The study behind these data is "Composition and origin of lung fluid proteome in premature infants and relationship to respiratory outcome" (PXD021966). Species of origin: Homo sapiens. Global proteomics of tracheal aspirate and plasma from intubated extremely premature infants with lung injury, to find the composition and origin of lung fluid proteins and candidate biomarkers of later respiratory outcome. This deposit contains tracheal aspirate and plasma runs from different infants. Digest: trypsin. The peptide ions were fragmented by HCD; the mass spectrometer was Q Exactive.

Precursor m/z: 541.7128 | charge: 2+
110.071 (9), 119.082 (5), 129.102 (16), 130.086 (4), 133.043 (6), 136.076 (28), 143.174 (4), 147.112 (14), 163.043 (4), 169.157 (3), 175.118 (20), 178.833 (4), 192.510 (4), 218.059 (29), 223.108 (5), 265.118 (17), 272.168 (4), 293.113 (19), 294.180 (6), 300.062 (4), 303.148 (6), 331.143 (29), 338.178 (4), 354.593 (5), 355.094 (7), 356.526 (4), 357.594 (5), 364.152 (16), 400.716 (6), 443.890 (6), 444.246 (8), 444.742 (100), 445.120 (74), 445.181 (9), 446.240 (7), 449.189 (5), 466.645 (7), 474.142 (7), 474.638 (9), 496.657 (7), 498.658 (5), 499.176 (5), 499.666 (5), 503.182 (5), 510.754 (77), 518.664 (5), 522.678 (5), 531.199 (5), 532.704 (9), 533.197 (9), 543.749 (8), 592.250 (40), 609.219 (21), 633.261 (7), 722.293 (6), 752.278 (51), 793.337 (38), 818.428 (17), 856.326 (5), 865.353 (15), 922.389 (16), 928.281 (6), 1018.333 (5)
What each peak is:
mz,ion
175.118,y1
592.250,y5
752.278,y6
865.353,y7
922.389,y8
218.059,b2
331.143,b3
133.043,a1
303.148,a3
532.704,prec-H2O^2
533.197,prec-NH3^2
Call: C[+57.0215]GLC[+57.0215]GNMDR - 99%
Modified residues: carbamidomethylation on C1 and carbamidomethylation on C4; Chemical formula: C39H67N15O15S3; Intensity explained: 26%; From protein: IgGFc-binding protein (FCGBP, Q9Y6R7); Organism: Homo sapiens; Peptide ends: one end was not made by the enzyme; Order not shown by the fragments: G5-D8